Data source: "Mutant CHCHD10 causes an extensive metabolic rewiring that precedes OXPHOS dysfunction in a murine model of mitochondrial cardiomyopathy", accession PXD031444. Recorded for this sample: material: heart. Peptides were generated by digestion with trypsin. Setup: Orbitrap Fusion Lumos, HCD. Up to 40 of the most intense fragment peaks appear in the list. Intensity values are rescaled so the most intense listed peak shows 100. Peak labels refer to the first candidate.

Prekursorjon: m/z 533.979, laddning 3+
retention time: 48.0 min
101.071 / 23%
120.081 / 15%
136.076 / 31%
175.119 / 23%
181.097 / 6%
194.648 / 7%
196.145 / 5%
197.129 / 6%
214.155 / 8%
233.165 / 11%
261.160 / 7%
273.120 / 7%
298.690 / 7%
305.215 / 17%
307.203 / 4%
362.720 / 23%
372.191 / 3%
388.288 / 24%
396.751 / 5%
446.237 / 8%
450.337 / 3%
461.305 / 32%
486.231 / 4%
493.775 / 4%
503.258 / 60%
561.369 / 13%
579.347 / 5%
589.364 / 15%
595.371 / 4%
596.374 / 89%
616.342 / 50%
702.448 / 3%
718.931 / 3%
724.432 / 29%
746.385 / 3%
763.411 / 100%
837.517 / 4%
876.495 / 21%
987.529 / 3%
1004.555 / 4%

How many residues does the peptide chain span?
Length: 11 residues.

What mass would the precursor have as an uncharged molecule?
M = (m/z − 1.00728) × 3 = 1598.915 Da.

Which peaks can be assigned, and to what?
101.071 -> Imm-Q, 120.081 -> Imm-F, 136.076 -> Imm-Y, 175.119 -> y1, 233.165 -> internal-IF-28, 261.160 -> internal-IF, 273.120 -> y2-17, 298.690 -> b2^2, 305.215 -> intact tag, 362.720 -> b3^2, 372.191 -> y3-17, 446.237 -> y4, 486.231 -> y5-17, 493.775 -> y9-18^2, 503.258 -> y5, 561.369 -> internal-K[+304.2071]Q, 579.347 -> b2-17, 596.374 -> b2, 616.342 -> y6, 718.931 -> y10^2, 724.432 -> b3, 746.385 -> y7-17, 763.411 -> y7, 837.517 -> b4, 876.495 -> y8, 987.529 -> y9-17, 1004.555 -> y9

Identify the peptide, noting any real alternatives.
YK[+304.2071]QIFLGGVDR 99%

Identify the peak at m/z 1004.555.
That's y9 at m/z 1004.555, in other words the last 9 residues (QIFLGGVDR), charge 1+.

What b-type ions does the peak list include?
b2, b3 and b4.

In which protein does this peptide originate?
ADP/ATP translocase 1 (Slc25a4, P48962), residues 95 to 105.

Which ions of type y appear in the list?
y1, y4, y5, y6, y7, y8, y9 and y10.